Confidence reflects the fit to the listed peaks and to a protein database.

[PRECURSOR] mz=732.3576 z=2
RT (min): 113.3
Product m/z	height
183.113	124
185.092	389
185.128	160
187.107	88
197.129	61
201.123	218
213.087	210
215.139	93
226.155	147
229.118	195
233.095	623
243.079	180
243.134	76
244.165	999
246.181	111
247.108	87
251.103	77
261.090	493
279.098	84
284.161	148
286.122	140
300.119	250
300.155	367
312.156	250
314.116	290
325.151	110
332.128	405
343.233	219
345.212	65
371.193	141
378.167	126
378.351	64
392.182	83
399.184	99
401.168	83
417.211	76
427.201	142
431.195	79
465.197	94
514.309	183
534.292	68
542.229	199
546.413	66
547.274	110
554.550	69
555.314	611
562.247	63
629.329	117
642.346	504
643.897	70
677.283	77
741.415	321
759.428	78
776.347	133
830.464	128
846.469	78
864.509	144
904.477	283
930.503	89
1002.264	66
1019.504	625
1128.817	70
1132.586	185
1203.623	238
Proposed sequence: EMALDYVSPDVPK, probability 0.99
Mods: none; Monoisotopic mass: 1462.7014 Da; Error: -0.5 ppm; Share of listed intensity explained: 77%; Backbone bonds with an ion: 9 of 12; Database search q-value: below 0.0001; Protein: Oxidoreductase, Gfo/Idh/MocA family (CT0991, Q8KDQ4); Position in protein: 282-294; Protein's organism: Chlorobaculum tepidum; Order not shown by the fragments: E1-M2, P9-D10, P12-K13
Annotation: 185.092 [internal-SP] | 185.128 [internal-AL] | 187.107 [internal-VS] | 197.129 [internal-VP] | 201.123 [internal-LD-CO] | 213.087 [internal-PD] | 226.155 [y2-H2O+] | 229.118 [internal-LD] | 233.095 [a2+] | 243.079 [b2-H2O+] | 244.165 [y2+] | 251.103 [internal-DY-CO] | 261.090 [b2+] | 279.098 [internal-DY] | 284.161 [internal-VSP] | 300.119 [internal-SPD] | 300.155 [internal-ALD] | 312.156 [internal-PDV] | 314.116 [b3-H2O+] | 332.128 [b3+] | 343.233 [y3+] | 378.167 [internal-DYV] | 392.182 [internal-LDY] | 399.184 [internal-VSPD] | 427.201 [b4-H2O+] | 431.195 [internal-MALD] | 465.197 [internal-DYVS] | 542.229 [b5-H2O+] | 555.314 [y5+] | 642.346 [y6+] | 741.415 [y7+] | 904.477 [y8+] | 1019.504 [y9+] | 1132.586 [y10+] | 1203.623 [y11+]

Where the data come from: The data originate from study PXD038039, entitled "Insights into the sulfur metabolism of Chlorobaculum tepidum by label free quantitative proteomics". Sample origin: Chlorobaculum tepidum TLS. Sample details: material: whole cell lysate; time: 20 hours post incubation. Proteolysis was carried out with trypsin. Tandem mass spectra were obtained by HCD.